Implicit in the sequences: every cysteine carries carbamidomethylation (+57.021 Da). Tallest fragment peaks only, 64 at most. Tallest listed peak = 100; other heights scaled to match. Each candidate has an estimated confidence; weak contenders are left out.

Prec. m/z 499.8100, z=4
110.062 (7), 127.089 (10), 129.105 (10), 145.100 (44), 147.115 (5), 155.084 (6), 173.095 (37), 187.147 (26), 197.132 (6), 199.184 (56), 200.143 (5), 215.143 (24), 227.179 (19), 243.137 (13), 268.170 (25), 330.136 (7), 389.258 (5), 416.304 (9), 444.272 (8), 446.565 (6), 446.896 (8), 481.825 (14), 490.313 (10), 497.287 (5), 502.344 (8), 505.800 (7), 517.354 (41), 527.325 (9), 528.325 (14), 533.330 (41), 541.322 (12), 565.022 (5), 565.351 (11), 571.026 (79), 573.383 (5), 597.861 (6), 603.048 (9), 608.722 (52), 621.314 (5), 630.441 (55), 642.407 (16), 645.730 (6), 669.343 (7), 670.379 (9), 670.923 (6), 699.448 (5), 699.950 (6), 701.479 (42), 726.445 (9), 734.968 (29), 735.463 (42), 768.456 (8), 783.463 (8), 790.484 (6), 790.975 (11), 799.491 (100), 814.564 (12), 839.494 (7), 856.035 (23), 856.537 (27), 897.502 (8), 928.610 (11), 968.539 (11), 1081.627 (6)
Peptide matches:
1. ATLIEANRAKNLAITLRK (very strong, 99%)
Molecular formula: C87H158N28O25
Matched intensity: 79%
Cleavages seen: 14 of 17
Protein: Formin-like protein 1 (FMNL1, O95466)
Location: 707-724
Neutral mass: 1995.211 Da
Residues whose order the peaks leave open: N7-K10
Fragment assignments:
129.105: y1-H2O
145.100: a2
147.115: y1
155.084: b2-H2O
173.095: b2
187.147: internal-TL-CO
197.132: internal-TL-H2O
199.184: internal-LI-CO
200.143: y3-NH3++
215.143: internal-TL
227.179: internal-LI
243.137: internal-IE
268.170: b3-H2O
416.304: y3
490.313: y13+++
517.354: y4
533.330: y14+++
565.351: b16+++
571.026: y15+++
608.722: y16+++
630.441: y5
642.407: y17+++
699.448: y12++
699.950: y12++ M+1
701.479: y6
734.968: y13++
735.463: y13++ M+1
790.484: y14-H2O++
790.975: y14-NH3++
799.491: y14++
814.564: y7
856.035: y15++
856.537: y15++ M+1
928.610: y8

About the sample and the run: The sample was taken from Homo sapiens. The sample was digested using trypsin. Peptide fragmentation: HCD.